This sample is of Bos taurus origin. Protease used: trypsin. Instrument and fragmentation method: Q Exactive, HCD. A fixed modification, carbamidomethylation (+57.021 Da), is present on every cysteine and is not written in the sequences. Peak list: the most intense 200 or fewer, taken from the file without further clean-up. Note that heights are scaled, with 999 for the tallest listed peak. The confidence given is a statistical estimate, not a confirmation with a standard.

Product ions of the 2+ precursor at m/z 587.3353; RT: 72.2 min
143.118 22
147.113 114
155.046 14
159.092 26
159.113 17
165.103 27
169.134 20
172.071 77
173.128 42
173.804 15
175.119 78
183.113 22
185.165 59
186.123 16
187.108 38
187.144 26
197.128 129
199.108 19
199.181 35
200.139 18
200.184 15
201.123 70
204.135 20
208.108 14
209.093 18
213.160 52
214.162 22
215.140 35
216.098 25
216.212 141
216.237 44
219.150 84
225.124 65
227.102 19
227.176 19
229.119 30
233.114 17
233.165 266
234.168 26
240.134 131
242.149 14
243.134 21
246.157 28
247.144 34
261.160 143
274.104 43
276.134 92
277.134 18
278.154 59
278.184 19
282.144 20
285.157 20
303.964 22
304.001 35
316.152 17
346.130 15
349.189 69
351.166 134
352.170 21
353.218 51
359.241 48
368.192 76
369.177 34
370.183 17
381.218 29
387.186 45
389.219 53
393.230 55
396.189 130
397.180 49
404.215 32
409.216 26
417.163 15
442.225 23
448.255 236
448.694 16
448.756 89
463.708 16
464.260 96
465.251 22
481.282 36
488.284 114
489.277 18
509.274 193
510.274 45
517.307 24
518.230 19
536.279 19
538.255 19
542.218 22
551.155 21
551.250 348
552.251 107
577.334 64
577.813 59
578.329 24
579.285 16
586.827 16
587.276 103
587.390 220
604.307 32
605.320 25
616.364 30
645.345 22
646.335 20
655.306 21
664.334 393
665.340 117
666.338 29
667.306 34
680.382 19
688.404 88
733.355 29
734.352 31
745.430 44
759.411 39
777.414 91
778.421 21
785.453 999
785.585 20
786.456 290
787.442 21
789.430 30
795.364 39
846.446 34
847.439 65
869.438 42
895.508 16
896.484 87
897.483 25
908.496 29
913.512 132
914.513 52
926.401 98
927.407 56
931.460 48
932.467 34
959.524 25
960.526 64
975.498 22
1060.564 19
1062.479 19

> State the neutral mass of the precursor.
First m/z − 1.00728, then × 2: 1172.656 Da.

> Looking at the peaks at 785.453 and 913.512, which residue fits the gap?
The step is 128.059; glutamine (Q) has residue mass 128.059 and matches it.

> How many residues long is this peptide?
Residues: 10.

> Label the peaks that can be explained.
175.119 (y1 +R) | 246.157 (y2 +A) | 359.241 (y3 +L) | 488.284 (y4 +E) | 688.404 (y6 +SI) | 785.453 (y7 +P) | 393.230 (y7(2+)) | 913.512 (y8 +Q) | 261.160 (b2 +LF) | 389.219 (b3 +Q) | 895.508 (y8-H2O) | 896.484 (y8-NH3) | 448.255 (y8-H2O(2+)) | 233.165 (a2) | 578.329 (precursor-H2O(2+)) | 234.168 (a2 M+1) | 448.756 (y8-H2O(2+) M+1) | 786.456 (y7 M+1) | 897.483 (y8-NH3 M+1) | 914.513 (y8 M+1)

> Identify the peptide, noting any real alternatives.
LFQPSIELAR
How sure: secure, 99%